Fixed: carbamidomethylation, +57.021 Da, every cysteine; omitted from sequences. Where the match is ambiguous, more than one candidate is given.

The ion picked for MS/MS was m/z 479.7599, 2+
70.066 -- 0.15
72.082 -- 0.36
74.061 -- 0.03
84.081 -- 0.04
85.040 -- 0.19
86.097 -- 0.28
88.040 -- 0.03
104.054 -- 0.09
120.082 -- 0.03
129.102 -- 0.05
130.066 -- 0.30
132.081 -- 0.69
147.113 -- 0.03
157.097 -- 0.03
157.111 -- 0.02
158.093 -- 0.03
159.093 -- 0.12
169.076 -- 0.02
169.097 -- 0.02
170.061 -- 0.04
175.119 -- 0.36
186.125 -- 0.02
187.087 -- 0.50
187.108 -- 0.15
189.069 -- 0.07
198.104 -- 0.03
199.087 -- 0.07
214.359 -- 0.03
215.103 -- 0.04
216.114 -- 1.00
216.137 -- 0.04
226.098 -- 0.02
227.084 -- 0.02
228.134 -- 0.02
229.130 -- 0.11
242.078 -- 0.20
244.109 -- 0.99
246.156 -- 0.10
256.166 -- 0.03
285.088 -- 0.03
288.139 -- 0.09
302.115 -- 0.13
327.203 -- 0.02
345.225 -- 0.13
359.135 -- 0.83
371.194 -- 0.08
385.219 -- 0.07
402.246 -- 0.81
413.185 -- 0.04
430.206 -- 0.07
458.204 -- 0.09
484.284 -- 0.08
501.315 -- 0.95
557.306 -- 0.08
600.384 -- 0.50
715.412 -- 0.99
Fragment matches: 175.119 [y1], 246.156 [y2], 345.225 [y3], 402.246 [y4], 501.315 [y5], 600.384 [y6], 715.412 [y7], 244.109 [b2], 359.135 [b3], 458.204 [b4], 157.111 [y1-H2O], 158.093 [y1-NH3], 229.130 [y2-NH3], 385.219 [y4-NH3], 484.284 [y5-NH3], 226.098 [b2-H2O], 216.114 [a2], 129.102 [int(VG-CO)], 157.097 [int(VG)], 187.108 [int(DV-CO)], 215.103 [int(DV)], 228.134 [int(GVA)], 256.166 [int(VVG)], 302.115 [int(WD)], 327.203 [int(VGVA)], 371.194 [int(DVVG)], 72.082 [V immonium], 88.040 [D immonium], 159.093 [W immonium]
Putative IDs:
1) GWDVVGVAR (0.99)
Modified residues: none; Calculated mass: 957.5032 Da; Observed mass: 957.505 Da; Residues whose order the peaks leave open: G1-W2

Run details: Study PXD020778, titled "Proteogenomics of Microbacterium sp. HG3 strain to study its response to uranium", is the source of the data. Source organism: Microbacterium sp. Conditions of this sample: strain: HG3. The protease here was trypsin. MS used: Q Exactive HF.